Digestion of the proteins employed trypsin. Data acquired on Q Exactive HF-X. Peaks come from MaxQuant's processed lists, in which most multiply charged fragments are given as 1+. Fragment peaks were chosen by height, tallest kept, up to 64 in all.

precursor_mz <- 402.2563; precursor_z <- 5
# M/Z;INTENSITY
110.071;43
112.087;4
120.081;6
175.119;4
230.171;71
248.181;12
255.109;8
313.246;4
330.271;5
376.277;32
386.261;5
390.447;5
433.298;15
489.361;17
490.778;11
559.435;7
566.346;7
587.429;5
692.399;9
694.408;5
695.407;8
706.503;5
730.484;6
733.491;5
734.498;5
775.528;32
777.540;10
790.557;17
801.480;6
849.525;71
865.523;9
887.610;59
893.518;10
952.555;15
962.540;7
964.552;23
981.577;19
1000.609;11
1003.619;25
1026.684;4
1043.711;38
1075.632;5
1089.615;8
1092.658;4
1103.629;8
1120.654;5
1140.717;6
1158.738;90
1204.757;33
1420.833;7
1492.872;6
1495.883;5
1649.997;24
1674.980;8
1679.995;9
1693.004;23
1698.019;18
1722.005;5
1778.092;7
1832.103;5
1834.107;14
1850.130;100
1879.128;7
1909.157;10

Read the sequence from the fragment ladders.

At charge 5+, a precursor m/z of 402.2563 gives a neutral mass of 2006.245 Da.

Beginning at water plus a proton (19.018), read the y ions from the C-terminus:
y1 376.277: +357.259 = K(+229.16)
y2 433.298: +57.021 = G
y3 790.557: +357.259 = K(+229.16)
y4 887.610: +97.053 = P
y5 1043.711: +156.101 = R
y6 1158.738: +115.027 = D
y8 1420.833: +262.095 = a mass that would fit D + F, or M + M
End of the y ladder to MH+: 586.42 = K(+229.16) with the terminal +229.16

b ions read from the N-terminal end; the starting point is a proton (1.007):
b1 587.429: +586.422 = K(+229.16) with the terminal +229.16
b2 734.498: +147.069 = F
b3 849.525: +115.027 = D
b4 964.552: +115.027 = D
b5 1120.654: +156.102 = R

The matching peptide is [TMT6plex]-K[TMT6plex]FDDRPK[TMT6plex]GK[TMT6plex]; 2006.245 Da is its calculated mass.

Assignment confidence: 0.99
Labelled peaks: {"1158.74": "y6", "230.17": "cleaved tag", "849.53": "b3", "887.61": "y4", "1043.71": "y5", "376.28": "y1", "964.55": "b4", "790.56": "y3", "433.30": "y2", "1103.63": "b5-17", "1420.83": "y8", "559.44": "a1", "120.08": "immonium F", "1140.72": "y6-18", "734.50": "b2", "1120.65": "b5", "587.43": "b1", "706.50": "a2", "1026.68": "y5-17", "112.09": "immonium R-17", "1092.66": "a5"}